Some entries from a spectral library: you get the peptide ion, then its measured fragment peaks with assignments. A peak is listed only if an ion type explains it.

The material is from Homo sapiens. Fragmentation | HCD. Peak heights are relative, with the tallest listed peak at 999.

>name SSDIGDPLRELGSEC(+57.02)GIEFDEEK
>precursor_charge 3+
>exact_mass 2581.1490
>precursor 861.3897
#mass  intensity  Ion
102.055  98  imm(E)
120.082  98  imm(F)
129.103  139  y1-H2O
130.087  98  y1-NH3
133.043  280  imm(C(cam))
147.077  184  a2
147.113  222  y1
157.061  149  b2-H2O
175.072  170  b2
201.124  242  internal DI-CO
229.119  86  internal DI
258.145  126  y2-H2O
272.088  462  b3-H2O
276.157  157  y2
286.141  74  internal DIG
290.099  992  b3
375.188  271  a4
387.188  131  y3-H2O
392.145  66  internal EFD
403.184  128  b4
405.199  116  y3
520.224  127  y4
563.741  74  y9 2+
575.230  108  b6
667.293  244  y5
796.337  447  y6
828.378  72  b16-H2O 2+
899.405  64  y15 2+
909.420  102  y7
966.443  370  y8
995.467  105  y17-H2O 2+
1004.473  999  y17 2+
1070.512  91  b10
1081.486  93  y19-H2O 2+
1090.497  621  y19 2+
1126.468  171  y9
1147.038  144  y20 2+
1183.601  102  b11
1204.554  103  y21 2+
1399.565  95  y12
END
Reliability: confident

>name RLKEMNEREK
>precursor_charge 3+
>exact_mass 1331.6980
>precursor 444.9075
#mass  intensity  Ion
102.056  79  imm(E)
104.053  186  imm(M)
129.103  999  y1-H2O
130.087  242  y1-NH3
147.113  263  y1
255.163  195  b4-H2O 2+
258.145  55  y2-H2O
264.169  135  b4 2+
270.193  128  b2
329.692  50  b5 2+
398.288  191  b3
403.695  142  y6 2+
432.259  83  y3
438.903  286  precursor-H2O 3+
439.233  653  precursor-NH3 3+
499.338  48  a4
520.771  53  b8-NH3 2+
527.331  162  b4
529.284  72  b8 2+
543.290  77  y4-H2O
561.299  170  y4
579.806  112  y9-H2O 2+
593.802  104  b9 2+
594.301  151  b9 2+ isotope
658.321  63  y5-NH3
675.342  299  y5
806.382  111  y6
END
Reliability: confident

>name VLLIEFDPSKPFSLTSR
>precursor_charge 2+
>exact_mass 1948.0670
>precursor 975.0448
#mass  intensity  Ion
102.055  64  imm(E)
120.081  394  imm(F)
175.119  157  y1
185.092  75  internal PS
185.164  249  a2
197.128  71  internal LT-H2O
199.180  154  internal LL-CO
201.123  79  internal SL
213.087  48  internal DP
213.159  715  b2
215.139  85  internal LT
227.175  178  internal LL
243.133  167  internal IE
245.129  63  internal PF
313.188  129  internal PSK
326.243  591  b3
356.218  95  internal LIE
363.199  57  y3
411.330  67  a4
439.326  64  b4
505.232  53  internal IEFD
560.313  119  y10 2+
568.374  50  b5
691.360  78  y12 2+
755.880  62  y13 2+
756.376  77  y13 2+ isotope
807.435  410  y7
812.418  127  y14 2+
868.961  146  y15 2+
925.505  52  y16 2+
1022.563  48  y9
1102.593  45  y10-NH3
1119.613  999  y10
1234.634  157  y11
1381.706  174  y12
1510.750  226  y13
1623.846  49  y14
END
Reliability: probable

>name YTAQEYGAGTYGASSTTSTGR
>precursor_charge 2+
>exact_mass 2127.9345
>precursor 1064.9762
#mass  intensity  Ion
101.071  103  imm(Q)
136.076  251  imm(Y)
173.092  38  internal TA
175.120  49  y1
200.103  174  internal AQ
232.141  60  y2
237.123  150  a2
247.108  174  b2-H2O
258.109  135  internal QE
265.119  268  b2
301.151  158  internal TAQ
318.144  216  b3-H2O
329.146  148  internal AQE
333.189  115  y3
420.218  117  y4
421.171  117  internal QEY
430.194  51  internal TAQE
464.215  117  b4
521.267  115  y5
565.260  49  a5
575.246  118  b5-H2O
593.252  202  b5
622.312  97  y6
709.344  144  y7
738.310  37  b6-H2O
756.316  32  b6
796.380  292  y8
867.412  60  y9
888.382  39  y18-H2O 2+
888.895  99  y18-NH3 2+
924.436  661  y10
1024.421  45  b10-H2O
1055.962  42  precursor-H2O 2+
1087.501  417  y11
1188.546  281  y12
1227.556  109  y13-H2O
1245.570  781  y13
1316.600  301  y14
1355.599  46  y15-H2O
1356.618  52  y15-NH3
1373.626  999  y15
1518.666  46  y16-H2O
1536.690  459  y16
1665.741  233  y17
END
Reliability: confident

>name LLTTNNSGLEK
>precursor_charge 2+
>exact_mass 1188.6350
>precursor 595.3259
#mass  intensity  Ion
129.102  113  y1-H2O
130.087  76  y1-NH3
147.113  134  y1
175.107  47  internal TT-CO
185.092  42  internal TT-H2O
199.181  726  a2
202.082  50  internal NS
203.102  65  internal TT
215.139  63  internal LT
227.176  288  b2
258.145  57  y2-H2O
276.155  51  y2
328.223  47  b3
446.261  96  y4
473.237  62  y9-H2O 2+
529.780  79  y10-H2O 2+
533.292  82  y5
586.322  95  precursor-H2O 2+
647.336  108  y6
744.356  52  y7-NH3
761.377  301  y7
862.426  325  y8
945.468  55  y9-H2O
946.444  89  y9-NH3
963.474  999  y9
1076.553  60  y10
END
Reliability: confident